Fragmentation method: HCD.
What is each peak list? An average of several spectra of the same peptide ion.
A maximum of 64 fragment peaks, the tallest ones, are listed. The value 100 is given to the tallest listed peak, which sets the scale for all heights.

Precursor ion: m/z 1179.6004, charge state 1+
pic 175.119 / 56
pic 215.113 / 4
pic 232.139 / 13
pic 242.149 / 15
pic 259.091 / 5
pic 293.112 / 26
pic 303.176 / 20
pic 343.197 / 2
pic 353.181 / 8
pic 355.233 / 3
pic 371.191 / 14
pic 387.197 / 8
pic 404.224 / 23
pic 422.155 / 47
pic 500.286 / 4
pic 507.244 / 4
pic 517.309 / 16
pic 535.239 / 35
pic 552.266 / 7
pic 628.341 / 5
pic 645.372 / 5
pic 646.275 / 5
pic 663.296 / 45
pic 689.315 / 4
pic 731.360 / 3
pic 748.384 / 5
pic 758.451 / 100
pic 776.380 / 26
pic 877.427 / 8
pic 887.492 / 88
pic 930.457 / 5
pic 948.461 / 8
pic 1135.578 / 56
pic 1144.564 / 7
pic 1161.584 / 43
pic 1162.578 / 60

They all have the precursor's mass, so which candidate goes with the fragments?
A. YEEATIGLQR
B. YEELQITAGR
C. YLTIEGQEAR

It is B, YEELQITAGR.

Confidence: 99%
Matched peaks: 758.451 y7, 887.492 y8, 1162.578 p-17, 175.119 y1, 422.155 b3, 663.296 b5, 1161.584 p-18, 535.239 b4, 776.380 b6, 293.112 b2, 404.224 y4, 303.176 y3, 517.309 y5, 242.149 int. LQ, 371.191 int. ELQ, 232.139 y2, 877.427 b7, 948.461 b8, 353.181 int. ELQ-18, 748.384 a6, 930.457 b8-18, 646.275 b5-17, 628.341 y6-17, 645.372 y6, 259.091 int. EE, 507.244 a4, 500.286 y5-17, 355.233 int. LQI, 343.197 int. QIT